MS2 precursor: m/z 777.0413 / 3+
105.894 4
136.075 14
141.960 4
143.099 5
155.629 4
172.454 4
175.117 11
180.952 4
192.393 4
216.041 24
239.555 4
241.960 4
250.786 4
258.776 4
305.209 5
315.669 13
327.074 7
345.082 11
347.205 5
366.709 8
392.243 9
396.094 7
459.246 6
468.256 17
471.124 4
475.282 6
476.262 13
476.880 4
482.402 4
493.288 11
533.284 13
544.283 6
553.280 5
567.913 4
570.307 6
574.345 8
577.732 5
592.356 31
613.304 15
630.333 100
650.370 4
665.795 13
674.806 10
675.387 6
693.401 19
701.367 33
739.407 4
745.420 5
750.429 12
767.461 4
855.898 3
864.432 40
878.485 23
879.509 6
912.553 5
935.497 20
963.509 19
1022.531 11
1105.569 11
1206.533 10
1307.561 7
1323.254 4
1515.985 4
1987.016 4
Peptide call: [iTRAQ8plex]-STVTGQGST[Phospho]YVYAPGPGFR
Confidence: about even, 55%
Could also be: [iTRAQ8plex]-STVTGQGSTY[Phospho]VYAPGPGFR (about even, 40%); [iTRAQ8plex]-STVTGQGS[Phospho]TYVYAPGPGFR (less likely, 5%)
Same sequence; the site is what is uncertain.
Protein: Uncharacterized protein (PHATRDRAFT_47573, B7G451) | Protein's organism: Phaeodactylum tricornutum | Observed mass: 2328.102 Da
Fragment annotation for the leading candidate: 175.12 y1; 476.26 y4; 533.28 y5; 630.33 y6; 315.67 y6^2+; 701.37 y7; 864.43 y8; 963.51 y9; 1307.56 y11; 392.24 b1; 493.29 b2; 592.36 b3; 693.40 b4; 750.43 b5; 878.49 b6; 935.50 b7; 1022.53 b8; 613.30 y6-NH3; 475.28 b2-H2O; 574.35 b3-H2O; 675.39 b4-H2O; 1105.57 b9-H3PO4; 327.07 internal T[Phospho]Y-H2O; 345.08 internal T[Phospho]Y; 136.08 imm Y; 305.21 cleaved tag

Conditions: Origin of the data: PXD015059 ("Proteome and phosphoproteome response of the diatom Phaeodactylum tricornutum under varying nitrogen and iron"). The biological material was derived from Phaeodactylum tricornutum. Sample details: material: cells. Peptides were generated by digestion with trypsin. Acquisition was done on LTQ Orbitrap Velos.